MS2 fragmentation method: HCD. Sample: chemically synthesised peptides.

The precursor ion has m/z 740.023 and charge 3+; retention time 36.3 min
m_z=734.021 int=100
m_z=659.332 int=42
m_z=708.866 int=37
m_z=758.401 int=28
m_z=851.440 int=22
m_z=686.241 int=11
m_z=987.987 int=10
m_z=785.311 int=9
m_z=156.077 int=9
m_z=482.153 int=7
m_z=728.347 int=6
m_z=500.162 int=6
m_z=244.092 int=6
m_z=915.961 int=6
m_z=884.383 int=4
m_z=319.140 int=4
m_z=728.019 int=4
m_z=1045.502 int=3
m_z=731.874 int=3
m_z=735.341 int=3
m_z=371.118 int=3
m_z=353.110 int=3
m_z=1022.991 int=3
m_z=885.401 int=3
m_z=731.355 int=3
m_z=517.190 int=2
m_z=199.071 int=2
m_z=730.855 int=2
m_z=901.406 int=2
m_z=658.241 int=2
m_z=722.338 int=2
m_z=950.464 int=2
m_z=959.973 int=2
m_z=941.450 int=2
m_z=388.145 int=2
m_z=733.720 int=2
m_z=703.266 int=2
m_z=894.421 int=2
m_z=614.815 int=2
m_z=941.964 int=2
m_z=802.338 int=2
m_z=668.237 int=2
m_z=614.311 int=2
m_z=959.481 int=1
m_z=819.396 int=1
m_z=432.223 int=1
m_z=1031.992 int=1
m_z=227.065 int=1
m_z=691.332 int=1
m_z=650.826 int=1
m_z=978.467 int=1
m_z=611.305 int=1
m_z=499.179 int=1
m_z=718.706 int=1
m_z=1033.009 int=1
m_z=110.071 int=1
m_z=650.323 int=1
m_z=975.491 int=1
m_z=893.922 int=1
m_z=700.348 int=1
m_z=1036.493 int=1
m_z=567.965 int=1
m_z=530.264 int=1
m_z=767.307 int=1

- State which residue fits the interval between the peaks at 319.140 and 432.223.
  A gap of 113.083 fits leucine or isoleucine (L/I), residue mass 113.084.

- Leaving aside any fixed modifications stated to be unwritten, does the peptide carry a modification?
  Nope.

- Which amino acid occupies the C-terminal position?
  That is histidine (H).

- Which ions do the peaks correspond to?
  110.071 [imm(H)] | 156.077 [y1] | 227.065 [b2-NH3] | 244.092 [b2] | 319.140 [y2] | 371.118 [b4-NH3] | 388.145 [b4] | 432.223 [y3] | 499.179 [b5-H2O] | 500.162 [b5-NH3] | 517.190 [b5] | 650.323 [y12-H2O++] | 650.826 [y12-H2O++ 13C] | 659.332 [y12++] | 686.241 [b6-NH3] | 691.332 [b13-H2O++] | 700.348 [y13-NH3++] | 703.266 [b6] | 708.866 [y13++] | 734.021 [p-H2O+++] | 735.341 [b14-NH3++] | 758.401 [y14++] | 785.311 [b7-NH3] | 802.338 [b7] | 819.396 [y7] | 851.440 [y15++] | 884.383 [b8-NH3] | 885.401 [b17-NH3++] | 893.922 [b17++] | 894.421 [b17++ 13C] | 901.406 [b8] | 915.961 [y16++] | 941.450 [b18-H2O++] | 950.464 [b18++] | 959.481 [y17++] | 987.987 [y18++] | 1022.991 [b19-H2O++] | 1031.992 [b19++] | 1036.493 [y19-H2O++] | 1045.502 [y19++]

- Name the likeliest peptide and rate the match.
  QDGSEWVVPRSSASSNVLYH
Confidence: 0.99

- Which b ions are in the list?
  b2, b4, b5, b6, b7, b8, b17, b18 and b19.

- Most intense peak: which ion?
  m/z 734.021 is identified as p-H2O+++, representing the whole peptide after loss of water.

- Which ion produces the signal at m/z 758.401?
  What appears at m/z 758.401 is y14++, namely the last 14 residues (VVPRSSASSNVLYH), charge 2+.